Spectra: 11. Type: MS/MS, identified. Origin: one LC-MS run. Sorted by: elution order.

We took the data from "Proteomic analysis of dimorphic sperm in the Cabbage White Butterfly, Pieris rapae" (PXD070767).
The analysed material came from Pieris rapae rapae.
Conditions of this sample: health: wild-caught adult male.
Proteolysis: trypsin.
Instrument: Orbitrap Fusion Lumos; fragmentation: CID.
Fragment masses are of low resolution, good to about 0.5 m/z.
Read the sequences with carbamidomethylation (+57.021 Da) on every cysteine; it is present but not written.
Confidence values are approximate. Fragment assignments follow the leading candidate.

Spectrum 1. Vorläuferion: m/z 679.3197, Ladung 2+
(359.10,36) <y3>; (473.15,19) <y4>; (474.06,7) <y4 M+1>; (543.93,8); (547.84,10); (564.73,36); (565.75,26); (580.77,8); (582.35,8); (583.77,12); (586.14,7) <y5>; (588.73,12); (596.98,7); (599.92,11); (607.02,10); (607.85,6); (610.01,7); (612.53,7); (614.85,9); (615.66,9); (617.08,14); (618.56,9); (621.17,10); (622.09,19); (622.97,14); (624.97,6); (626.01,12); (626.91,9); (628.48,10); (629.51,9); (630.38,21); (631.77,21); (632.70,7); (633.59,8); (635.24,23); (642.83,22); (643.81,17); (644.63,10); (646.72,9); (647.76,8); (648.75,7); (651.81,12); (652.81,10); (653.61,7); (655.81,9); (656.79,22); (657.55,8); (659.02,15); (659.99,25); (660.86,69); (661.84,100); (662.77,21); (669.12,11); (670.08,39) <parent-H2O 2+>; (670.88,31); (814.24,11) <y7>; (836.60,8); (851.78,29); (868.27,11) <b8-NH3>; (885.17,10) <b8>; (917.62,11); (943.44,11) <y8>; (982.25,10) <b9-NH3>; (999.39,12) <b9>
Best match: GDIEENNINPSR
How sure: high
Competing matches: none close

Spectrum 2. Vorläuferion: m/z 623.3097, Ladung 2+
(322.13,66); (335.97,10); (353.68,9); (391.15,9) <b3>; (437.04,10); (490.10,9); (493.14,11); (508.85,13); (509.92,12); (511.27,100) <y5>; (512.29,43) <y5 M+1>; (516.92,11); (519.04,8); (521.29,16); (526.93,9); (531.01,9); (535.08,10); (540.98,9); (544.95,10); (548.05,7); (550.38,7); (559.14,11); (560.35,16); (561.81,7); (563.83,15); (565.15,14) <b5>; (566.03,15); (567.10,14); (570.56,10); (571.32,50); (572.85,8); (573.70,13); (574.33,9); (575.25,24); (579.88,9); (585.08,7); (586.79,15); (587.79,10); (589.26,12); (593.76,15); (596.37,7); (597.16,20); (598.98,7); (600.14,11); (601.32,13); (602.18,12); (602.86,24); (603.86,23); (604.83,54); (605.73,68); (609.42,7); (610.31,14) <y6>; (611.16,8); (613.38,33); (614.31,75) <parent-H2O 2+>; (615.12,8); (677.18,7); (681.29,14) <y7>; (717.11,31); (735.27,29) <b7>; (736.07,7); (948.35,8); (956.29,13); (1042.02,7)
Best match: CETSSAVPPLGK
How sure: very high
Competing matches: none close

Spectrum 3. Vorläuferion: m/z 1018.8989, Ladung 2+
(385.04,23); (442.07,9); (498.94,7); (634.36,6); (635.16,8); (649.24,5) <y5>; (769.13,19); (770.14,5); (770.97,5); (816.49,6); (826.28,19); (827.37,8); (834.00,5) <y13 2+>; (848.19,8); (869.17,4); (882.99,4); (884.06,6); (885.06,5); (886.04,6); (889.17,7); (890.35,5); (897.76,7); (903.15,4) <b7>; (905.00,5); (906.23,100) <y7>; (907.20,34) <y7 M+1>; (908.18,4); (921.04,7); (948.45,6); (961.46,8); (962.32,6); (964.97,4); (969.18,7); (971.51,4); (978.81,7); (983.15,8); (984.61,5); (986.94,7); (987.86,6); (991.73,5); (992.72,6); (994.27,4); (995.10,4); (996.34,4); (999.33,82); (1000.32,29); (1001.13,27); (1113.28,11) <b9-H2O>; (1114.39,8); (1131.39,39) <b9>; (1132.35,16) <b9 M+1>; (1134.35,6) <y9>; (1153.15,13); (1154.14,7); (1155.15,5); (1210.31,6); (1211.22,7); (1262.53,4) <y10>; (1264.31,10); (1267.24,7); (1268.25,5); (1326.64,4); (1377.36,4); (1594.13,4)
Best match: EIQCEDQDIPCCGPCR
How sure: high
Competing matches: none close

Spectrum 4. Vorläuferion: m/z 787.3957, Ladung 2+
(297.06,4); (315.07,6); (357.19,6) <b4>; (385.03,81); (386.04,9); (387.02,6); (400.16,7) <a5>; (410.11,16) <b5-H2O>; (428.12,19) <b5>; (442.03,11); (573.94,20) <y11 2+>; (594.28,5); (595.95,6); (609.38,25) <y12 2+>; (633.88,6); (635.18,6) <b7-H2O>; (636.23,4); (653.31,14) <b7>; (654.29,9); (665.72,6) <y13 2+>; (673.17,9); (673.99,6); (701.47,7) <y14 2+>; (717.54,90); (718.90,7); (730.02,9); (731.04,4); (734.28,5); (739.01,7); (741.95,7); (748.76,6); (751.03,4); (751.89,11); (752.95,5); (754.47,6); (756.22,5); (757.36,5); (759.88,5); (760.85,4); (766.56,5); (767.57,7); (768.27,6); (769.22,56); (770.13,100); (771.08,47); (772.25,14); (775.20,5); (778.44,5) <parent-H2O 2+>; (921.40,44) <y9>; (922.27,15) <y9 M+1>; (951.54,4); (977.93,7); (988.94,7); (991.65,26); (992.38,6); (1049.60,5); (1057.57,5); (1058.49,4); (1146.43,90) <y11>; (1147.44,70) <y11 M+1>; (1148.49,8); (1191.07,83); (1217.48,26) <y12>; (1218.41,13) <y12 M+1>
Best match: TAAIAPQPPSYSDAGK
How sure: high
Competing matches: none close

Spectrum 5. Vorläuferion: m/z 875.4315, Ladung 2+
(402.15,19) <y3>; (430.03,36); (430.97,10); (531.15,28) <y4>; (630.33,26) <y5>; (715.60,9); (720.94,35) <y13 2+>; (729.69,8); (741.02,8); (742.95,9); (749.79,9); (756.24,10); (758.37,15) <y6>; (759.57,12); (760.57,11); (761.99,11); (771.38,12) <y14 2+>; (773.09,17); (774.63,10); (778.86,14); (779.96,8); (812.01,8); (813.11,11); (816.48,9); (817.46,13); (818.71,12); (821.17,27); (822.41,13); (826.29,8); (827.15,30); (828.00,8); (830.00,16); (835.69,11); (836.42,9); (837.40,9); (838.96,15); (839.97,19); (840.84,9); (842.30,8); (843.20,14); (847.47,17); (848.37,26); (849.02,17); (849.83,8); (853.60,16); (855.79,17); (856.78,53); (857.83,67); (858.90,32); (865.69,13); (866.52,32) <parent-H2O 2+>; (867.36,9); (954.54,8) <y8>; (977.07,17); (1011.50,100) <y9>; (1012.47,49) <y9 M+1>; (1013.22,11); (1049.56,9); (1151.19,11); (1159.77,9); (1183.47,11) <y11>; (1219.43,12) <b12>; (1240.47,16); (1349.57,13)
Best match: (-17.03)-QPTPCGDGPVKVEVQR
How sure: very high
Competing matches: none close

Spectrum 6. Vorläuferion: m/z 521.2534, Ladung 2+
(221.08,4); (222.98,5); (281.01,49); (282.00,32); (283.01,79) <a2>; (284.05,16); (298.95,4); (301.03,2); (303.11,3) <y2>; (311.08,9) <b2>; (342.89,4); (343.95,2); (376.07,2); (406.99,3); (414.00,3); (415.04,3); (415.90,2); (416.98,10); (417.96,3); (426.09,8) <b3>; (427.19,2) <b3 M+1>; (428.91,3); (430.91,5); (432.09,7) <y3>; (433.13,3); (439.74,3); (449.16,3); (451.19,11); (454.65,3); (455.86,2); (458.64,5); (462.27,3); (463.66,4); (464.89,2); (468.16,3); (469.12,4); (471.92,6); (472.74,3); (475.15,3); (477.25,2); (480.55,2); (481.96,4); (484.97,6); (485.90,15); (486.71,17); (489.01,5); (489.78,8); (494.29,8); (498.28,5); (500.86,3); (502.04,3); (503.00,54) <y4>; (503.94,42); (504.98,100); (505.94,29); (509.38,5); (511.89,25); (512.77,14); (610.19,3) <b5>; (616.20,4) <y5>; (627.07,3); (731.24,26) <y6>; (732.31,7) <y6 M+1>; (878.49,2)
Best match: YFDLAEQR
How sure: very high
Competing matches: none close

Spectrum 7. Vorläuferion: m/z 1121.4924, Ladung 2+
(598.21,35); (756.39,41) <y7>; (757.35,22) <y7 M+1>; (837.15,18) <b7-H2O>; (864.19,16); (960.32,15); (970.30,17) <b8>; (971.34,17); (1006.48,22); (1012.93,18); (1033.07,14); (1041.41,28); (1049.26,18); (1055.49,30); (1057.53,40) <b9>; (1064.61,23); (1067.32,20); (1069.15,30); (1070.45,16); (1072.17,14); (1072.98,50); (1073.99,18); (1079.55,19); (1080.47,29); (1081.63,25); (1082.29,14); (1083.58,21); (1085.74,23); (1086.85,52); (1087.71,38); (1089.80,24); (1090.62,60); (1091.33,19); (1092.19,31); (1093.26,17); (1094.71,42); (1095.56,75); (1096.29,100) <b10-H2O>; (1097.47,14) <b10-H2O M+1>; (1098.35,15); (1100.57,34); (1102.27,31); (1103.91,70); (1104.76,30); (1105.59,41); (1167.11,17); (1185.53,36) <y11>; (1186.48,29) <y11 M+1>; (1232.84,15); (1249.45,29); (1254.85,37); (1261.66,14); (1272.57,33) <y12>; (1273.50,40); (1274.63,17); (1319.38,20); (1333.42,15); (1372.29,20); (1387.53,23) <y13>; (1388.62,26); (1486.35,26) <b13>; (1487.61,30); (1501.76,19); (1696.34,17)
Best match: AM(+15.99)TDCFLDSGPCDPIAQSIK
How sure: high
Competing matches: none close

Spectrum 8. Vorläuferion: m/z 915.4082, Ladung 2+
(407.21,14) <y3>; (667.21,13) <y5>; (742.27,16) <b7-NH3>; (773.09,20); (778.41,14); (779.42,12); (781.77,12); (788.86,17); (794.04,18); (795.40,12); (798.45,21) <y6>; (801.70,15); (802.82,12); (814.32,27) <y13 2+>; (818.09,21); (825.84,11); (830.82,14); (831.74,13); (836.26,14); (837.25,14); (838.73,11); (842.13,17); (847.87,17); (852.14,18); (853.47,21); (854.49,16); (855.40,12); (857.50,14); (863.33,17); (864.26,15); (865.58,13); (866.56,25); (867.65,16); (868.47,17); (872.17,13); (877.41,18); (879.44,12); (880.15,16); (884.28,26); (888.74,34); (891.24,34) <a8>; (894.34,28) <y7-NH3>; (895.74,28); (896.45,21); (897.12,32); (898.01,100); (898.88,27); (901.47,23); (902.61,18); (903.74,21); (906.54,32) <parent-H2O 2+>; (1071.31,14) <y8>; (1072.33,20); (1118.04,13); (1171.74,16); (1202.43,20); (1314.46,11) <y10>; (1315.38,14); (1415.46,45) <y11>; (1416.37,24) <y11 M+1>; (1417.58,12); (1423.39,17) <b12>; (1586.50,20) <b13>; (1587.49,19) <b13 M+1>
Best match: SDLVTNECLMEMYPK
How sure: very high
Competing matches: none close

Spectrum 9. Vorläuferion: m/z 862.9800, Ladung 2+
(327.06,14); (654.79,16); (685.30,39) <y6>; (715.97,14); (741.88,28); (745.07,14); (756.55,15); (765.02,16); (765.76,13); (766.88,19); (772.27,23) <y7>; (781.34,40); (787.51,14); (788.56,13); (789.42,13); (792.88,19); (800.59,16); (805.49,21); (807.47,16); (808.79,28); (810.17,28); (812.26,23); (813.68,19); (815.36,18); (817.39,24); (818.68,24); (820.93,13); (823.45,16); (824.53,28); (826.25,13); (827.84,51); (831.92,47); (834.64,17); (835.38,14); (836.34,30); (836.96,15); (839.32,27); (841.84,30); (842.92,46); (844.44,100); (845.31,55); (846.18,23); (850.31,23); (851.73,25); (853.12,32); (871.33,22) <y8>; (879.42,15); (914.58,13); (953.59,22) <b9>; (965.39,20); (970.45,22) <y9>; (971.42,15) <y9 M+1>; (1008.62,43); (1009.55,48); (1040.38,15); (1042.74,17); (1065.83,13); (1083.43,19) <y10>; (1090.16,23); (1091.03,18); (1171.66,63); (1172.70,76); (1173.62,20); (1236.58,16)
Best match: TLENAIIVVSNPVEAR
How sure: high
Competing matches: none close

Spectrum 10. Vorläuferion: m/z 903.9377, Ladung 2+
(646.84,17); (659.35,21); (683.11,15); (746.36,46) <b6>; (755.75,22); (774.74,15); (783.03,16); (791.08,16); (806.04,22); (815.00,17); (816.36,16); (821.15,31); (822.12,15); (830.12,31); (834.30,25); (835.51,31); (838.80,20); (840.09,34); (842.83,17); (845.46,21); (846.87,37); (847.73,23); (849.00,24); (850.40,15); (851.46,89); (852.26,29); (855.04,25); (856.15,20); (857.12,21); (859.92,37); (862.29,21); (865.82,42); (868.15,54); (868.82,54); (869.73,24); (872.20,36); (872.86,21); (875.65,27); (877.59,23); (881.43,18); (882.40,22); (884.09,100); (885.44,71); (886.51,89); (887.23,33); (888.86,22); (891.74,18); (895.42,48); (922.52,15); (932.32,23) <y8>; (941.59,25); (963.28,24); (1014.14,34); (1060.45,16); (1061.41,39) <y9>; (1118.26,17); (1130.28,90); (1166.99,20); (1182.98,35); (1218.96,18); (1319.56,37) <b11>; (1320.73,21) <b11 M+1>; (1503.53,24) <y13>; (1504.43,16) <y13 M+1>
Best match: FRPVMDEIESDEALR
How sure: high
Competing matches: none close

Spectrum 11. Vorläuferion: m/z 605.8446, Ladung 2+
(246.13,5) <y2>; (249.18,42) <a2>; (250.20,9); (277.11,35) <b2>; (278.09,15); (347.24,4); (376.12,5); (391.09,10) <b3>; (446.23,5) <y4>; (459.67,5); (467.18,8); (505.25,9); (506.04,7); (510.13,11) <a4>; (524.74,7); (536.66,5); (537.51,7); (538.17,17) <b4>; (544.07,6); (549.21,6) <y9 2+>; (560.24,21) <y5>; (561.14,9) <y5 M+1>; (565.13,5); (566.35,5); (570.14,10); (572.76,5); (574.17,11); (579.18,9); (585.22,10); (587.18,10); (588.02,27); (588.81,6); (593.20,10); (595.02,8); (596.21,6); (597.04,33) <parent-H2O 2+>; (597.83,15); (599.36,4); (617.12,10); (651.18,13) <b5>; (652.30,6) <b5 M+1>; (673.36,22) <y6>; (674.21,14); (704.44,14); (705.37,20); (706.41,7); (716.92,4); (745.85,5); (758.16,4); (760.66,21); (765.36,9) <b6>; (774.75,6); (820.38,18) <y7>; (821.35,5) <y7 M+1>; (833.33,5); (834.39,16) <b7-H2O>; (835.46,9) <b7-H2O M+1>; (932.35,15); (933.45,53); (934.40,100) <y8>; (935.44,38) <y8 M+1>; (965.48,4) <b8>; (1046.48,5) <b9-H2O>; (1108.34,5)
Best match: IYNFLNSLVK
How sure: very high
Competing matches: none close